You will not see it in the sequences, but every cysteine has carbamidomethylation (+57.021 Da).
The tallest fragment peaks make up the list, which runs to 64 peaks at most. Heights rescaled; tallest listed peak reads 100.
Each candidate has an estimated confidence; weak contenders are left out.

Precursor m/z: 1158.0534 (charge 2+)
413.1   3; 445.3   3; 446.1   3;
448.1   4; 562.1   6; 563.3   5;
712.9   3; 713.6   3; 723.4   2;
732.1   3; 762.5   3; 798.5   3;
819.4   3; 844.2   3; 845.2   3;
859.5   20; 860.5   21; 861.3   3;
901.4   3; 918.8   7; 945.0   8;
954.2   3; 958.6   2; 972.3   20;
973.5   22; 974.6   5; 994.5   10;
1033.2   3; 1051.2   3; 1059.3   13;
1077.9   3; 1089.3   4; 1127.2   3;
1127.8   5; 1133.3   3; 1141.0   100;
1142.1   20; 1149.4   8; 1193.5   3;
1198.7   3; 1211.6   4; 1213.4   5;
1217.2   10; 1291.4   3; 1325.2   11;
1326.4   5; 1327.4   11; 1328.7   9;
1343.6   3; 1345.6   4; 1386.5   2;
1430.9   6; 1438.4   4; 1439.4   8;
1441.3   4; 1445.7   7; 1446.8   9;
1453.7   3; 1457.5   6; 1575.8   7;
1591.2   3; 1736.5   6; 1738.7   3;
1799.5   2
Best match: QAEVANQETKEDLPAENGE[+14.0157]TK
Posterior probability: 0.35
Not ruled out: n/a
Precursor neutral mass: 2314.092 Da
Peak labels: y4 448.1, y5 562.1, y8 859.5, y9 972.3, y12-NH3 1327.4, b12 1343.6, b13-NH3 1439.4, y13 1445.7

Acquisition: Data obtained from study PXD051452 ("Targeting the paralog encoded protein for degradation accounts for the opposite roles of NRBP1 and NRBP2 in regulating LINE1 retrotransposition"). This one is from Homo sapiens. The protease used was trypsin. Fragment m/z values are accurate only to about 0.5.